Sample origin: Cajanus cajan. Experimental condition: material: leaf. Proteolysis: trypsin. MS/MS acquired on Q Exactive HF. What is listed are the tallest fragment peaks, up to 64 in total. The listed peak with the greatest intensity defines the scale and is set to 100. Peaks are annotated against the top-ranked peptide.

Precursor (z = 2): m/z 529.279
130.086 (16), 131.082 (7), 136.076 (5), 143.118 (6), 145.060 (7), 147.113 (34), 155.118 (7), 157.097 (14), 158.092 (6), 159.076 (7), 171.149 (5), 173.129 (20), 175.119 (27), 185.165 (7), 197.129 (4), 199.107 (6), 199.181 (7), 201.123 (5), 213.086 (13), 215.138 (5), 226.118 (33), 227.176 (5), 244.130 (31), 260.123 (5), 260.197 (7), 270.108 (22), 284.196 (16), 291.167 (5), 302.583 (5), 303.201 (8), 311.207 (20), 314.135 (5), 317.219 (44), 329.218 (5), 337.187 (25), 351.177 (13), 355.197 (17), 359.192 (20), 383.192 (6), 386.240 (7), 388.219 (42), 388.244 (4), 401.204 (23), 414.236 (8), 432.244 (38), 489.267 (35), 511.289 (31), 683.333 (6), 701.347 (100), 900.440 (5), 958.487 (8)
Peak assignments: 147.11 is y1+; 291.17 is y3+; 388.22 is y4+; 489.27 is y5+; 701.35 is y7+; 351.18 is y7++; 958.49 is y10+; 157.10 is b2+; 244.13 is b3+; 130.09 is y1-NH3+; 683.33 is y7-H2O+; 226.12 is b3-H2O+; 145.06 is GS internal; 173.13 is SI-CO internal; 199.11 is TP internal; 201.12 is SI internal; 213.09 is PD internal; 314.14 is PDT internal; 355.20 is GSIP internal
Match: VGSIPDTPSGK 99%
Mods: none; Formula: C45H76N12O17; Bond coverage: 8 of 10; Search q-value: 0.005; Source protein: L-ascorbate oxidase isogeny (KK1_021699, A0A151TLZ5); Protein positions: 390-400; Precursor neutral mass: 1056.543 Da